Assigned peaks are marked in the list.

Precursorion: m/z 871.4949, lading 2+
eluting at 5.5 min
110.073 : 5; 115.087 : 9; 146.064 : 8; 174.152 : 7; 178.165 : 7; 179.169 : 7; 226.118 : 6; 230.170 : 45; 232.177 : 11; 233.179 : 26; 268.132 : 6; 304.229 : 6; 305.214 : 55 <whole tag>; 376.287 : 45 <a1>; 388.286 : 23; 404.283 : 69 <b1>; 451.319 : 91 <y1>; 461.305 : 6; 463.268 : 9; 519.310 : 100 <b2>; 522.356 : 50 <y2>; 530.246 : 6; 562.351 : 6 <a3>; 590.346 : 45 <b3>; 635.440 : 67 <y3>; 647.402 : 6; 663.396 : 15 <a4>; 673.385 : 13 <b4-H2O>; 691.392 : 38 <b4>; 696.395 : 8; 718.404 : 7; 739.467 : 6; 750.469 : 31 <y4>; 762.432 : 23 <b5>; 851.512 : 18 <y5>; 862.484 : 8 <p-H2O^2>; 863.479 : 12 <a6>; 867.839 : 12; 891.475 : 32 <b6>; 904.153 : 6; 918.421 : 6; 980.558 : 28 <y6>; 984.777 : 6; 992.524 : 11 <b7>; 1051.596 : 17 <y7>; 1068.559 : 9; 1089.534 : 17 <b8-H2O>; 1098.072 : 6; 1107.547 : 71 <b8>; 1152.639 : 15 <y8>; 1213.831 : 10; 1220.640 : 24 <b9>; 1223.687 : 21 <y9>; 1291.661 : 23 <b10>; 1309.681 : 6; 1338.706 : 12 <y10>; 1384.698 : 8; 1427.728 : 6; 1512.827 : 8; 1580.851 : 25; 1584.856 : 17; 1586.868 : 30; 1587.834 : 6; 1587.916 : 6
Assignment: (+304.21)-VDATAETDLAK(+304.21) 0.99
Mods: a TMTpro tag on the N-terminus and a TMTpro tag on K11 | Chemical formula: C63[13C]14H130N14[15N]4O26 | Calculated mass: 1740.9755 Da | Error: -0.1 ppm | Explained intensity: 72% | Cleavages seen: 10 of 10 | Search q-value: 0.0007 | From protein: Protein disulfide-isomerase A4 (PDIA4, P13667) | Protein positions: 235-245 | Measured neutral mass: 1740.975 Da

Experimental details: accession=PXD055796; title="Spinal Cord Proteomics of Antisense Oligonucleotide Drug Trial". The biological material was derived from Homo sapiens. Enzyme used for proteolysis: trypsin. Instrument and fragmentation method: Orbitrap Astral, HCD.